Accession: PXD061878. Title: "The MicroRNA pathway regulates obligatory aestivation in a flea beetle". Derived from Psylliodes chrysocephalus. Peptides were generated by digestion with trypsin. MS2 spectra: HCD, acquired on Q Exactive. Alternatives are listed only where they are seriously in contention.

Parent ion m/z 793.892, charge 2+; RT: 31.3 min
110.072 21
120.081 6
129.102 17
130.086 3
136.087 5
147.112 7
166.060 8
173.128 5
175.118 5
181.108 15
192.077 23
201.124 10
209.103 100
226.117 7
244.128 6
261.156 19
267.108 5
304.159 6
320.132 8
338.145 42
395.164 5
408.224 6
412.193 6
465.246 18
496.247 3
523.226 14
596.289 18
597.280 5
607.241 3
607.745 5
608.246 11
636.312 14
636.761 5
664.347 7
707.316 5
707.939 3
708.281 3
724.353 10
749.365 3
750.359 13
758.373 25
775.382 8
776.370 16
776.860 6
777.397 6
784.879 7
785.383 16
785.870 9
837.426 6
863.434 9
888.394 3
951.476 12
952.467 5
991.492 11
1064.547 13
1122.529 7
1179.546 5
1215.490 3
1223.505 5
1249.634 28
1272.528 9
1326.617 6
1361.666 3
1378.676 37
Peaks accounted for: 110.072 imm(H), 120.081 imm(F), 129.102 y1-H2O, 130.086 y1-NH3, 147.112 y1, 181.108 a2, 209.103 b2, 244.128 y2-NH3, 261.156 y2, 267.108 internal-HE, 320.132 b3-H2O, 338.145 b3, 395.164 b4, 408.224 y3, 465.246 y4, 496.247 b9^2+, 523.226 b5, 596.289 y5, 636.312 b6, 707.316 y6-NH3, 724.353 y6, 749.365 y13-H2O^2+, 750.359 b7, 758.373 y13^2+, 784.879 parent-H2O^2+, 785.383 parent-NH3^2+, 837.426 y7, 863.434 b8, 951.476 y8, 991.492 b9, 1064.547 y9, 1122.529 b10, 1179.546 b11, 1249.634 y11, 1326.617 b12, 1361.666 y12-NH3, 1378.676 y12
Leading candidate: AHEGQLNLQMGFNK (secure, 99%)
Formula: C68H107N21O21S; Calculated monoisotopic mass: 1585.7671 Da; Matched intensity: 75%; Bond coverage: 13 of 13; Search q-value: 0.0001; Protein match: Calponin-homology (CH) domain-containing protein (PSYICH_LOCUS6428, A0A9P0CT23); Species: Psylliodes chrysocephalus; Order taken from the database: none